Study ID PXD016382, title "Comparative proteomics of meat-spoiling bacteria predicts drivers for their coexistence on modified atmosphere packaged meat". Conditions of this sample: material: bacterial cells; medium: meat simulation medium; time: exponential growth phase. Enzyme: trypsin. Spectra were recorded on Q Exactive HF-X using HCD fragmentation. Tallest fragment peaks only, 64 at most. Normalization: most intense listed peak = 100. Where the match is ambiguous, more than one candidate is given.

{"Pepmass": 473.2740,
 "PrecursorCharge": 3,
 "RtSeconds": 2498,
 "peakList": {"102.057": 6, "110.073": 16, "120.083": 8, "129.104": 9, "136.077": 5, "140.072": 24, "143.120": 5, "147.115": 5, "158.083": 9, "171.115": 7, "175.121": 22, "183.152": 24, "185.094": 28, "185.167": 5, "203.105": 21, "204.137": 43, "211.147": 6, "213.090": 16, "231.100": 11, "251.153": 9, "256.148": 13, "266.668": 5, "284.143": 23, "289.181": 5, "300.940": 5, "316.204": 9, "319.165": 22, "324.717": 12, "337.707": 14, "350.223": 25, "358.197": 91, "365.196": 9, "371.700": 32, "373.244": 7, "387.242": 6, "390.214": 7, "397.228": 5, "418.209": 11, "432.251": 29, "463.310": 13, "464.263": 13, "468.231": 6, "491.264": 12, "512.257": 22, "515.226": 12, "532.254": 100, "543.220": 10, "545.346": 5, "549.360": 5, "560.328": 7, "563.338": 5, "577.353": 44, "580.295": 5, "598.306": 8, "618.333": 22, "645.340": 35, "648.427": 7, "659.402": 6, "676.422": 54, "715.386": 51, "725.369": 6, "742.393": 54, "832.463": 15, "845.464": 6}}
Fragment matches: y1 at 175.12, y3 at 418.21, y4 at 532.25, y5 at 645.34, y6 at 742.39, y6++ at 371.70, b3 at 350.22, b4 at 463.31, b5 at 577.35, b5++ at 289.18, b6 at 676.42, b7++ at 387.24, y4-NH3 at 515.23, y6-NH3 at 725.37, b5-NH3 at 560.33, b6-NH3 at 659.40, a2 at 185.17, a5 at 549.36, a6 at 648.43, internal HLN at 365.20, E immonium at 102.06, H immonium at 110.07
Best hit: IVHLNVPINNER (prob. 0.99)
Modifications: none
Formula: C62H104N20O18
Precursor error: +11.6 ppm
Cleavages seen: 8 of 11
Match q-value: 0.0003
Residues whose order the peaks leave open: I1-H3, N10-E11